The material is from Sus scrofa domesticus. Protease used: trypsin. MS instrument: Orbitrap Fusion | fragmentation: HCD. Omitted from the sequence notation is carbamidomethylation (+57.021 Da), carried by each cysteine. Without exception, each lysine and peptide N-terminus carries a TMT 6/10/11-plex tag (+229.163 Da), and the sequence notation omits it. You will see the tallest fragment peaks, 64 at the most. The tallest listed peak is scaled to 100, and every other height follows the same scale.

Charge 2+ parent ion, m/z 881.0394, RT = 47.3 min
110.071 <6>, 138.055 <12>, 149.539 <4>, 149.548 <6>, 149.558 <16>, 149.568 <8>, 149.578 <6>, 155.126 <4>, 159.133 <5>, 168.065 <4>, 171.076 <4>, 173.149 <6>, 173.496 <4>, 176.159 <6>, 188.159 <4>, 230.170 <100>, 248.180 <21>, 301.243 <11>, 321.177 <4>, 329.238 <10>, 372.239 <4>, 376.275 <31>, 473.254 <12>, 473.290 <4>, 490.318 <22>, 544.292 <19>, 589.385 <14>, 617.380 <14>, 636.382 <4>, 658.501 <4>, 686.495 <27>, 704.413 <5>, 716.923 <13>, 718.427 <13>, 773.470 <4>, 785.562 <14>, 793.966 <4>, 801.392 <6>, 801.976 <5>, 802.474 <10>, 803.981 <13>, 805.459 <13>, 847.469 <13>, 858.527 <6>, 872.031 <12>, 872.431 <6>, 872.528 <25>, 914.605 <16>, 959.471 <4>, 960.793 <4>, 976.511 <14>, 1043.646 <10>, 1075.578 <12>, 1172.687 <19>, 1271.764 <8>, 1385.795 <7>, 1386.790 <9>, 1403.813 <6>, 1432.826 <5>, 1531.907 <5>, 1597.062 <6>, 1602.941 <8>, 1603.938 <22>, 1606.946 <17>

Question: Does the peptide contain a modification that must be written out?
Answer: None to report.

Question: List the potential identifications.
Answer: VKVEEEVNK
Estimated confidence: 0.99

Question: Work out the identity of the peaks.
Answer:
- intact tag, 230.170
- y1, 376.275
- b2, 686.495
- prec-NH3(2+), 872.528
- y2, 490.318
- b6, 1172.687
- b4, 914.605
- y6, 976.511
- y3, 589.385
- b3, 785.562
- y8(2+), 716.923
- y4, 718.427
- y5, 847.469
- y7, 1075.578
- prec-H2O(2+), 872.031
- a1, 301.243
- b1, 329.238
- b5, 1043.646
- b8 M+1, 1386.790
- b7, 1271.764
- b8, 1385.795
- y8, 1432.826
- b7(2+), 636.382
- a2, 658.501
- y2-NH3, 473.290

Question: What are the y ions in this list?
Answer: y1, y2, y3, y4, y5, y6, y7 and y8.

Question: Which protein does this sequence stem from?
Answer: Myomesin-3 (MYOM3, A0A4X1VZ22), residues 1105 to 1113.

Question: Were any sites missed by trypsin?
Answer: 1; cleavage was missed after K2.